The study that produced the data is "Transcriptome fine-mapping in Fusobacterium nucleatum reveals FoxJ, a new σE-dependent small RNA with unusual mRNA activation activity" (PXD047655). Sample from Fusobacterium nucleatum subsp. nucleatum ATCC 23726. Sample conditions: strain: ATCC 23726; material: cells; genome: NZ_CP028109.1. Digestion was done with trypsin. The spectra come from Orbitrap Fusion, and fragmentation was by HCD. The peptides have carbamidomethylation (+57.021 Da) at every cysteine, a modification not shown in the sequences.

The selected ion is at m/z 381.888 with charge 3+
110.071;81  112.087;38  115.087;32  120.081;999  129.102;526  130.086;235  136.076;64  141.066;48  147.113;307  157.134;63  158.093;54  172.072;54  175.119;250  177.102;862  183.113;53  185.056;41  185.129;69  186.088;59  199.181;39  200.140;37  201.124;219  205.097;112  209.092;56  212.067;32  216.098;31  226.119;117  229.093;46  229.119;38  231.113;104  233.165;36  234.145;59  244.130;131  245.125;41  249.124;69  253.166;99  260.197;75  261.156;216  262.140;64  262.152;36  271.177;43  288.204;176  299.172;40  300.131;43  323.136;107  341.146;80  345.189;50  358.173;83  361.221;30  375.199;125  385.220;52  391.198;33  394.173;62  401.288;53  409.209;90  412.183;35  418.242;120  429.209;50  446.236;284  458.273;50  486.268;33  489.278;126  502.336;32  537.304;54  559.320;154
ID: IRDTNGNLLK (confidence 90%)
Mods: none | Molecular formula: C48H86N16O16 | Matched intensity: 19% | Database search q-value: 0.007 | Taxon: Fusobacterium nucleatum | Observed mass: 1142.642 Da
Fragment annotation:
112.087 → immonium R-NH3
129.102 → y1-H2O
130.086 → y1-NH3
147.113 → y1
253.166 → b2-NH3
260.197 → y2
385.220 → b3
458.273 → a4
486.268 → b4